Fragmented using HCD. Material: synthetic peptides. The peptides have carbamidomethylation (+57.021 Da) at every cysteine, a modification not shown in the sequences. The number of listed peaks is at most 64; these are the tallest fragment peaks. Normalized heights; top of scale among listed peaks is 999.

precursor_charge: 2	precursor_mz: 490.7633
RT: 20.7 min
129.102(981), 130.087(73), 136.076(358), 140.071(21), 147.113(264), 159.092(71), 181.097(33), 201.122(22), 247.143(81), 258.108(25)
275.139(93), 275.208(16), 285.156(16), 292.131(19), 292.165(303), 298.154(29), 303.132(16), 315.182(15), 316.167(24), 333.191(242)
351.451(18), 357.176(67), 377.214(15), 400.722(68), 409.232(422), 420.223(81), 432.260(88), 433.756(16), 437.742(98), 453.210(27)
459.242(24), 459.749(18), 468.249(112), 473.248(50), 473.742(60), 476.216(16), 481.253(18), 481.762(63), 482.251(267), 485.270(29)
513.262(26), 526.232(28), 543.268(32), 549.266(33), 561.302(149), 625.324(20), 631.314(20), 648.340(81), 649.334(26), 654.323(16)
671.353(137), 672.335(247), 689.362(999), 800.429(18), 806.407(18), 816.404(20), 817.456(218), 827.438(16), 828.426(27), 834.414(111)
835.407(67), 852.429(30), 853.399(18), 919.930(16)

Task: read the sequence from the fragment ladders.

Neutral mass 979.512 Da (precursor m/z 490.7633, 2+).

In the y series, reading runs from the C-terminus and begins at water plus a proton (19.018):
y1 147.113: +128.095 = K
y2 333.191: +186.078 = W
y3 432.260: +99.069 = V
y4 561.302: +129.042 = E
y5 689.362: +128.060 = Q
y6 817.456: +128.094 = K
Whole peptide (MH+) minus the last y ion: 163.06 = Y

In the b series, reading runs from the N-terminus and begins at a proton (1.007):
b2 292.165: +291.158 = a gap that may be K + Y (this step gives no order)
b3 420.223: +128.058 = Q
b4 549.266: +129.043 = E
b5 648.340: +99.074 = V
b6 834.414: +186.074 = W
End of the b ladder to MH+ - H2O: 128.09 = K

So the match is YKQEVWK, and its mass works out to 979.513 Da.

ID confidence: 99%
Identified fragments: 129.102 [y1-H2O], 130.087 [y1-NH3], 136.076 [Imm-Y], 147.113 [y1], 159.092 [Imm-W], 258.108 [QE internal], 275.139 [b4 2+], 292.165 [b2], 315.182 [y2-H2O], 316.167 [y2-NH3], 333.191 [y2], 357.176 [QEV internal], 400.722 [y6-NH3 2+], 409.232 [y6 2+], 420.223 [b3], 432.260 [y3], 481.762 [precursor-H2O 2+], 482.251 [precursor-NH3 2+], 485.270 [KQEV internal], 549.266 [b4], 561.302 [y4], 631.314 [b5-NH3], 648.340 [b5], 671.353 [y5-H2O], 672.335 [y5-NH3], 689.362 [y5], 800.429 [y6-NH3], 816.404 [b6-H2O], 817.456 [y6], 834.414 [b6]